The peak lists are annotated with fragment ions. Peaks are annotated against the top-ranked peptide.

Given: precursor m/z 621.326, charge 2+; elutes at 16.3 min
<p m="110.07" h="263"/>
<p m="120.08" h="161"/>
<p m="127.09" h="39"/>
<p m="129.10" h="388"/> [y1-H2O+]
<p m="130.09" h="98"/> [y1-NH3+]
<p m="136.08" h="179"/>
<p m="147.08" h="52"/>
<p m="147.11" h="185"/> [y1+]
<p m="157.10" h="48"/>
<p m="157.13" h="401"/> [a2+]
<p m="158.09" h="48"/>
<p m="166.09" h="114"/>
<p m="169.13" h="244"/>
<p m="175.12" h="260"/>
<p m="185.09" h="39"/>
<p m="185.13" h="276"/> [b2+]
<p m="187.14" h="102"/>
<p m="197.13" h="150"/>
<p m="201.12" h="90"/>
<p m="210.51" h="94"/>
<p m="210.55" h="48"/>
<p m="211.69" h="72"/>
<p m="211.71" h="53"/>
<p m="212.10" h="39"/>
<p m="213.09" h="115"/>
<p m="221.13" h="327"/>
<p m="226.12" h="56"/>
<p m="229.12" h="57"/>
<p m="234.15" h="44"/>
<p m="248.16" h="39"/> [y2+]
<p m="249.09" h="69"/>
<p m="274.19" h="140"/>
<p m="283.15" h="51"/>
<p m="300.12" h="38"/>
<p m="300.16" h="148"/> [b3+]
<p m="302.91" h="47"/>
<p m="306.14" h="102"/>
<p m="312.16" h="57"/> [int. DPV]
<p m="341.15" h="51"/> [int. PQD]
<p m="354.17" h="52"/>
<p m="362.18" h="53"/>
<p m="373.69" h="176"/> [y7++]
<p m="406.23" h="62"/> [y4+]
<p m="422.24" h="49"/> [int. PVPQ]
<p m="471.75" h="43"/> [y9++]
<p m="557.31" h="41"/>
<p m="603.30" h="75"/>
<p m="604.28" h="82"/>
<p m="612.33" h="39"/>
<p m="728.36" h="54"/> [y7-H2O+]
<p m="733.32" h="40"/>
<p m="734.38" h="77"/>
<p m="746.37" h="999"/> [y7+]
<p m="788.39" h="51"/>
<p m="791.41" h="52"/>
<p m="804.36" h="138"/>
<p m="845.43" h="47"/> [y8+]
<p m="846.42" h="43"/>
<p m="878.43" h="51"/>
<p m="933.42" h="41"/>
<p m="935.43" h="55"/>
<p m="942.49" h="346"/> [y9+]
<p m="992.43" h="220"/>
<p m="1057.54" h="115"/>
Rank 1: ALDPVPQDASTK
Probability: 0.99
Modified residues: none
Chemical formula: C53H88N14O20
Share of listed intensity explained: 44%
Bond coverage: 7 of 11
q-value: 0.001
Species: Homo sapiens

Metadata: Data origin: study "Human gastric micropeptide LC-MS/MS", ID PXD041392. Origin (species): Homo sapiens. Enzyme: trypsin. Which instrument and fragmentation? Orbitrap Fusion Lumos and HCD.